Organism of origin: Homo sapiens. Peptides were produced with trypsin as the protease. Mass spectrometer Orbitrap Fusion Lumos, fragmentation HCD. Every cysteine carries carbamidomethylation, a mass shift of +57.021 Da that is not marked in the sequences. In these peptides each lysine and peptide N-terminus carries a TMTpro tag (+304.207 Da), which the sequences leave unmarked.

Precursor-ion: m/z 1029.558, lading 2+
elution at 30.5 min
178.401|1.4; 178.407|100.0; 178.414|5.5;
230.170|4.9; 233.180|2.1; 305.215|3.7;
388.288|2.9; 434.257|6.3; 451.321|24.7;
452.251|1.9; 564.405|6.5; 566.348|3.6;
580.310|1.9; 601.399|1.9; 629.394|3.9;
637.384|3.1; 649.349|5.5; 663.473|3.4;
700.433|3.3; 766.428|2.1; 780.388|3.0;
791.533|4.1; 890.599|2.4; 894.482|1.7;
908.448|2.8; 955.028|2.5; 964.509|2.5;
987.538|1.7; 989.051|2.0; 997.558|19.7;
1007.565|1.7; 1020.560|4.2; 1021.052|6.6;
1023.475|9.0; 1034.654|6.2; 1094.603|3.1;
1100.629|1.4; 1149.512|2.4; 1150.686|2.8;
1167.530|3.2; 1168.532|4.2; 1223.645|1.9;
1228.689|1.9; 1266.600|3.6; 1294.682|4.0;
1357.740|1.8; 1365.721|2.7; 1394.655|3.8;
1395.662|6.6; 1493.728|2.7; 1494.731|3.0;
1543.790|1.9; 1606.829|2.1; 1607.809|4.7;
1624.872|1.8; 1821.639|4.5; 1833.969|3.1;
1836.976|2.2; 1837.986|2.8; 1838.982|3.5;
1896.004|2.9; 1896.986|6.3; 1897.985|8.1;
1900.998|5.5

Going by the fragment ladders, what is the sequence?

The precursor, m/z 1029.558 with charge state 2+, has neutral mass 2057.101 Da.

y series, C-terminal end first, starting from the mass of water plus a proton (19.018):
y1 451.321: +432.303 = K(+304.21)
y2 566.348: +115.027 = D
y3 637.384: +71.036 = A
y4 766.428: +129.044 = E
y5 894.482: +128.054 = Q
y6 1007.565: +113.083 = L/I
y7 1094.603: +87.038 = S
y8 1223.645: +129.042 = E
y9 1294.682: +71.037 = A
y10 1365.721: +71.039 = A
The gap from the last y ion to the whole peptide (MH+) is 692.39, which corresponds to a stretch that the mass alone does not identify

From the N-terminus, the b series, with one proton (1.007) as its origin:
b1 452.251: +451.244 = M(+15.99) with the terminal +304.21
b2 580.310: +128.059 = Q
b ion 964.509: +384.199 = a stretch that the mass alone does not identify

b 580.310 plus y 1365.721 differs from the neutral mass plus two protons by 113.09 = L/I

The matched peptide reads M(ox)QLAAESLQEADK and has a calculated mass of 2057.096 Da. Note that the steps do not separate L from I.

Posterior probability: 99%
Peak labels: 305.215: intact tag | 451.321: y1 | 452.251: b1 | 566.348: y2 | 580.310: b2 | 629.394: b3-CH4SO | 637.384: y3 | 700.433: b4-CH4SO | 766.428: y4 | 894.482: y5 | 964.509: b6 | 987.538: b7-CH4SO | 997.558: precursor-CH4SO++ | 1007.565: y6 | 1020.560: precursor-H2O++ | 1021.052: precursor-NH3++ | 1094.603: y7 | 1100.629: b8-CH4SO | 1223.645: y8 | 1228.689: b9-CH4SO | 1294.682: y9 | 1365.721: y10 | 1543.790: b12-CH4SO
Probable second peptide in the scan: ETNMQDGSVQVIK, charge 2, m/z 1029.06; its peaks: 564.405: y2 | 649.349: b3 | 663.473: y3 | 780.388: b4 | 791.533: y4 | 890.599: y5 | 908.448: b5 | 1023.475: b6 | 1034.654: y7 | 1167.530: b8 | 1266.600: b9 | 1394.655: b10 | 1493.728: b11